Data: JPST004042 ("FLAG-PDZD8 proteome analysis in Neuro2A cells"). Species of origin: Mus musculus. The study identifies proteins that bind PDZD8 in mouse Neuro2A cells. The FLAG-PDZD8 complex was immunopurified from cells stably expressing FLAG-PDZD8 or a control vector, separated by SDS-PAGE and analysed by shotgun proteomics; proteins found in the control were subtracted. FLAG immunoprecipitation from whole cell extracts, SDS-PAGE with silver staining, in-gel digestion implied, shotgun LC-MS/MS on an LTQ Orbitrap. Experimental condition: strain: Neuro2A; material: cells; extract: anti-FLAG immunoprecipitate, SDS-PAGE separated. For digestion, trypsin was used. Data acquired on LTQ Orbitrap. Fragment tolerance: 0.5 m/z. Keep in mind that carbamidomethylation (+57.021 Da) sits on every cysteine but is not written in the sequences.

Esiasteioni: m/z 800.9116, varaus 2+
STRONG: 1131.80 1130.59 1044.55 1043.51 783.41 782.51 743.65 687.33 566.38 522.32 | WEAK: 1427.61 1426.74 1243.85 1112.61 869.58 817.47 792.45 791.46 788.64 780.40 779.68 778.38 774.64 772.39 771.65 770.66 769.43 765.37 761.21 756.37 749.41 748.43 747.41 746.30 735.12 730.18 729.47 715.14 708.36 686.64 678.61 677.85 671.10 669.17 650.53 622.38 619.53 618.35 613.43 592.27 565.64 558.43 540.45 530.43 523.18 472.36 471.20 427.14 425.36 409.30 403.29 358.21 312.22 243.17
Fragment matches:
- y3 +IDR, 403.29
- y5 +SK, 618.35
- y6 +Q, 746.30
- y7 +A, 817.47
- y7^2+, 409.30
- y9 +PE, 1043.51
- y9^2+, 522.32
- y10 +S, 1130.59
- y11^2+ +L, 622.38
- y12^2+ +E, 687.33
- y13^2+ +I, 743.65
- b3 +DIE, 358.21
- b4 +L, 471.20
- b5 +S, 558.43
- b13, 1426.74
- y6-NH3, 729.47
- y10-H2O, 1112.61
- y11-H2O^2+, 613.43
- y12-H2O^2+, 677.85
- a5, 530.43
- a7, 756.37
- y5 M+1, 619.53
- y9 M+1, 1044.55
- b13 M+1, 1427.61
Top candidate: DIELSPEAQSKIDR - very high, 99%
Error: -1.1 ppm
Explained intensity: 60%
Bond coverage: 10 of 13
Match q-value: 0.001
Protein: Monofunctional C1-tetrahydrofolate synthase, mitochondrial (Mthfd1l, Q3V3R1)
Stretches of unproven order: P6-E7, S10-K11, I12-D13